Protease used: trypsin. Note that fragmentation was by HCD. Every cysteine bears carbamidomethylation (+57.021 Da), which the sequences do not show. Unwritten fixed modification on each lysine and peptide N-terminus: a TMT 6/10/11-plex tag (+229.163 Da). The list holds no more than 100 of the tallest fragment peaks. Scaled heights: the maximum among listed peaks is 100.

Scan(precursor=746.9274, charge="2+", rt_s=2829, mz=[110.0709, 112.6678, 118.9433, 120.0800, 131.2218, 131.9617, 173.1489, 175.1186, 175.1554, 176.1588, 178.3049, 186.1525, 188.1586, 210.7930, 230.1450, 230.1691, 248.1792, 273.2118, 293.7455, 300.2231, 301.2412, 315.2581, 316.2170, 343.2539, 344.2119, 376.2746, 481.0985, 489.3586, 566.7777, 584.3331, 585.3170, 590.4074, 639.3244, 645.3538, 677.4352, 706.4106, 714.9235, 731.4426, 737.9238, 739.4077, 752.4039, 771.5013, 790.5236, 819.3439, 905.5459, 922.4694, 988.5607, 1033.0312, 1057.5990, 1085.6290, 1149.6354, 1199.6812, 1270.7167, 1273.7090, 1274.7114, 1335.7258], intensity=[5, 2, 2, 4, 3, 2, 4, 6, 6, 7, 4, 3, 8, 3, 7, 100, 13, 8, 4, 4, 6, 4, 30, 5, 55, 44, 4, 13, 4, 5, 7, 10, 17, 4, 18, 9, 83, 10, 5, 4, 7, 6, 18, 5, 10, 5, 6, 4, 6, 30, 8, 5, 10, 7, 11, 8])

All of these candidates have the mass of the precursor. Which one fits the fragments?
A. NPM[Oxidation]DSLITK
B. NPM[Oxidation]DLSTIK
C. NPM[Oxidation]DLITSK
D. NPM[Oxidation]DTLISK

The answer is B.

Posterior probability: 0.99
Labelled peaks:
mz,ion
376.27,y1
489.36,y2
590.41,y3
677.44,y4
790.52,y5
905.55,y6
1149.64,y8
344.21,b1
639.32,b4-CH4SO
316.22,a1
714.92,p-CH4SO²⁺
737.92,p-H2O²⁺
230.17,tag ion